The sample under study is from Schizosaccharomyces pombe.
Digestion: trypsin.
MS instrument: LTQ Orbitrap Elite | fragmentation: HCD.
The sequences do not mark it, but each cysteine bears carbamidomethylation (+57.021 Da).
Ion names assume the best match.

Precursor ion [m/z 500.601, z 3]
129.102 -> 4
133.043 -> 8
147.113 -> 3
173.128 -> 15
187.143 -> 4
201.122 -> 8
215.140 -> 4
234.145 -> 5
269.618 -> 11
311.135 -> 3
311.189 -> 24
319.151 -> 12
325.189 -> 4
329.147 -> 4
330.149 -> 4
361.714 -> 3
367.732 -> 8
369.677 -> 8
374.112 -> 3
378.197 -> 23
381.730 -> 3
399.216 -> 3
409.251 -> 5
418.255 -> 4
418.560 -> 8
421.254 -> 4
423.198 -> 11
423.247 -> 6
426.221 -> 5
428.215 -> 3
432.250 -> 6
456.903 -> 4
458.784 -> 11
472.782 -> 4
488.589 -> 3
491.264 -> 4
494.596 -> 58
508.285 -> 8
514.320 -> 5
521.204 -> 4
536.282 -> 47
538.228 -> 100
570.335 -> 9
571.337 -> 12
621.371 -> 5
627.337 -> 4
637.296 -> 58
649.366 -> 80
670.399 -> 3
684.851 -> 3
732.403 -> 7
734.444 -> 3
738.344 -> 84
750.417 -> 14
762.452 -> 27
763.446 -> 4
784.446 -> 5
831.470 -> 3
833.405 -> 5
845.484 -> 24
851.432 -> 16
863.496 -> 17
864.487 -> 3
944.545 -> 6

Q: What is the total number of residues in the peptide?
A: Number of residues: 14.

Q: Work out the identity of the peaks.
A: y1 +K = 147.113, y2 +S = 234.145, y4 +GS = 378.197, y5 +C = 538.228, y5++ = 269.618, y6 +V = 637.296, y6++ = 319.151, y7 +T = 738.344, y7++ = 369.677, y8 +L = 851.432, y8++ = 426.221, b4 = 423.198, b5 +I = 536.282, b6 +I = 649.366, b6++ = 325.189, b7 +L = 762.452, b7++ = 381.730, b8 +T = 863.496, b8++ = 432.250, y1-H2O = 129.102, y5-NH3 = 521.204, y12-H2O++ = 627.337, y13-H2O++ = 684.851, b8-H2O = 845.484, b8-H2O++ = 423.247, b9-H2O++ = 472.782, a2 = 201.122, a5 = 508.285, a6 = 621.371, prec-H2O+++ = 494.596, int. LT-CO = 187.143, int. LT = 215.140, int. HGII = 421.254, immonium C(cam) = 133.043

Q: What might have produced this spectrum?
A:
1. LDHGIILTVCGSSK [99%]